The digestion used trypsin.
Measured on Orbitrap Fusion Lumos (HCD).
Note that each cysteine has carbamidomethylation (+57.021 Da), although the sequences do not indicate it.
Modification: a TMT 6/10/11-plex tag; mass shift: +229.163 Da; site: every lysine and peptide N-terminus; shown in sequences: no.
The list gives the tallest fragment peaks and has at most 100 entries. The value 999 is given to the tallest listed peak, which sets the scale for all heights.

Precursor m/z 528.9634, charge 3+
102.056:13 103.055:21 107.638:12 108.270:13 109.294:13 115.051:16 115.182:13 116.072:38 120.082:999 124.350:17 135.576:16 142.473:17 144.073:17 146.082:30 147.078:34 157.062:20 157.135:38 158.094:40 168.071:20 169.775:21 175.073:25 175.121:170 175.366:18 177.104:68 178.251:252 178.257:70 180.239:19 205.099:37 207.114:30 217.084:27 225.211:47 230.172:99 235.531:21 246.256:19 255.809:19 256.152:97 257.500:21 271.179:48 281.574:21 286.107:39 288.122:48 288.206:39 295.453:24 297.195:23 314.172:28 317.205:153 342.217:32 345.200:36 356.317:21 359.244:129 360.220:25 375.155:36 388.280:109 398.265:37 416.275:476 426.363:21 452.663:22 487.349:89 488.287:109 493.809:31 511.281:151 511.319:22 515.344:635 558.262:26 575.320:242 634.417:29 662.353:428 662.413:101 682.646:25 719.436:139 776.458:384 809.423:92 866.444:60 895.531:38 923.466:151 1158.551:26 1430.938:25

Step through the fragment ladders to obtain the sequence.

Precursor record: m/z 528.9634 | charge 3+ | neutral mass 1583.868 Da.

In the y series, reading runs from the C-terminus and begins at water plus a proton (19.018):
y1 175.121: +156.103 = R
y2 288.206: +113.085 = L/I
y3 359.244: +71.038 = A
y4 488.287: +129.043 = E
y5 575.320: +87.033 = S
y6 662.353: +87.033 = S
y7 809.423: +147.070 = F
y8 866.444: +57.021 = G
y9 923.466: +57.022 = G
Between the last y ion and the whole peptide (MH+): 661.41 = a gap, not read here

b ions: N-terminus first, starting mass one proton (1.007):
b1 317.205: +316.198 = S with the terminal +229.16
b2 416.275: +99.070 = V
b3 515.344: +99.069 = V
b4 662.413: +147.069 = F
b5 719.436: +57.023 = G
b6 776.458: +57.022 = G

The matched peptide reads SVVFGGFSSEALR and has a calculated mass of 1583.851 Da. The steps do not tell L from I, so the letters chosen there are not shown by the ladders.

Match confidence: 99%
Ions assigned:
102.06,Imm-E
115.05,int. GG
120.08,Imm-F
147.08,int. SS-28
157.06,int. SS-18
158.09,y1-17
175.07,int. SS
175.12,y1
177.10,int. FG-28
205.10,int. FG
217.08,int. SE
230.17,tag ion
271.18,y2-17
288.12,int. SEA
288.21,y2
314.17,int. EAL
317.21,b1
342.22,y3-17
359.24,y3
375.16,int. SSEA
388.28,a2
398.27,b2-18
416.28,b2
487.35,a3
488.29,y4
515.34,b3
575.32,y5
634.42,a4
662.35,y6
662.41,b4
719.44,b5
776.46,b6
809.42,y7
866.44,y8
923.47,y9